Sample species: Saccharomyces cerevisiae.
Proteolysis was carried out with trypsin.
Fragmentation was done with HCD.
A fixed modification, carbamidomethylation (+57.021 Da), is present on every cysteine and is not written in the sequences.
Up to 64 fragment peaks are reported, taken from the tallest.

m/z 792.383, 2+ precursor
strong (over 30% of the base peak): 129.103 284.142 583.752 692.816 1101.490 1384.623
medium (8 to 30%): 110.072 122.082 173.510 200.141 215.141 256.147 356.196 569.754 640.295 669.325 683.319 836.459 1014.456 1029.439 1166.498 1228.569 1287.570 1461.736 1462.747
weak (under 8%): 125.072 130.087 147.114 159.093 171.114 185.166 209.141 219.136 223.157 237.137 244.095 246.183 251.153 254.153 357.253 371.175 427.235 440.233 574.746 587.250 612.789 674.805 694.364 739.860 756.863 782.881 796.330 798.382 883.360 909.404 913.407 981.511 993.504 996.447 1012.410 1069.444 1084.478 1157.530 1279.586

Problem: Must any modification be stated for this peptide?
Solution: None.

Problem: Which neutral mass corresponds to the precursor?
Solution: A neutral mass of 1582.751 Da follows from (m/z − 1.00728) × 2.

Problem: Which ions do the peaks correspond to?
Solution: 219.136 (y(2)) | 356.196 (y(3)) | 427.235 (y(4)) | 798.382 (y(7)) | 913.407 (y(8)) | 1014.456 (y(9)) | 1101.490 (y(10)) | 1287.570 (y(11)) | 1384.623 (y(12)) | 692.816 (y(12)^2) | 756.863 (y(13)^2) | 200.141 (b(2)) | 1157.530 (b(10)) | 1228.569 (b(11)) | 683.319 (b(12)^2) | 739.860 (b(13)^2) | 996.447 (y(9)-H2O) | 674.805 (b(12)-NH3^2) | 223.157 (internal-HI-CO) | 244.095 (internal-EN) | 251.153 (internal-HI) | 256.147 (internal-PW-CO) | 284.142 (internal-PW) | 371.175 (internal-PWS) | 587.250 (internal-PWSTD) | 110.072 (immonium H) | 159.093 (immonium W)

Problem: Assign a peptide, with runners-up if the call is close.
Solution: {"AKPWSTDENQAHIS": "99%"}